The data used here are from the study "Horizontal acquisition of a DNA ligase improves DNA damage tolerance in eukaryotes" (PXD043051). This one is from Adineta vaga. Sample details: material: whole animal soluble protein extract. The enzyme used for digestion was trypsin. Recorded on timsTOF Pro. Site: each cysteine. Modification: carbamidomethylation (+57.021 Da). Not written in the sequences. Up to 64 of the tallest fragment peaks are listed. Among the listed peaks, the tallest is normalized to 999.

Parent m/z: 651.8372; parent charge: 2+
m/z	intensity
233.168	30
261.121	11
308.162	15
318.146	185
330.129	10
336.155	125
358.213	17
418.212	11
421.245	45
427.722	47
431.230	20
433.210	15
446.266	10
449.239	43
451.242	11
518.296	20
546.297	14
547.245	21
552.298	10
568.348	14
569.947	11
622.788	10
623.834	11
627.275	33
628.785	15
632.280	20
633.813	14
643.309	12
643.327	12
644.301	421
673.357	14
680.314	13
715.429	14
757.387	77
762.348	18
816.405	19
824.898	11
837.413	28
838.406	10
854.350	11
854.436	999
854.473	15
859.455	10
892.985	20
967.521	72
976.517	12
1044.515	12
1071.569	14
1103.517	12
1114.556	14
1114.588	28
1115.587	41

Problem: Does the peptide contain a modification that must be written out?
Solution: None to report.

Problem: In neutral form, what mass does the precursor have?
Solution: First m/z − 1.00728, then × 2: 1301.660 Da.

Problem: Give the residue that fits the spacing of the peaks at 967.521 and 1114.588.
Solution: Subtraction gives 147.067, which matches the residue mass of phenylalanine (F) (147.068).

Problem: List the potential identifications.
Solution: TSFLPLPEQDR
Probability correct: 0.99

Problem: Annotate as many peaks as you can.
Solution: 854.436 (y7), 644.301 (y5), 318.146 (b3-18), 336.155 (b3), 757.387 (y6), 967.521 (y8), 427.722 (y7^2), 421.245 (a4), 449.239 (b4), 627.275 (y5-17), 1114.588 (y9), 837.413 (y7-17), 547.245 (y4), 431.230 (b4-18), 518.296 (a5), 358.213 (internal FLP), 308.162 (a3), 546.297 (b5), 643.327 (p-17^2)

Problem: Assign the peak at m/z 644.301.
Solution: The ion observed at m/z 644.301 is y5. It represents the last 5 residues (PEQDR), charge 1+.

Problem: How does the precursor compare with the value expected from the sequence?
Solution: -1.3 ppm, based on a calculated m/z of 651.8381.

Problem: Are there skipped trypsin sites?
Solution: No missed cleavages.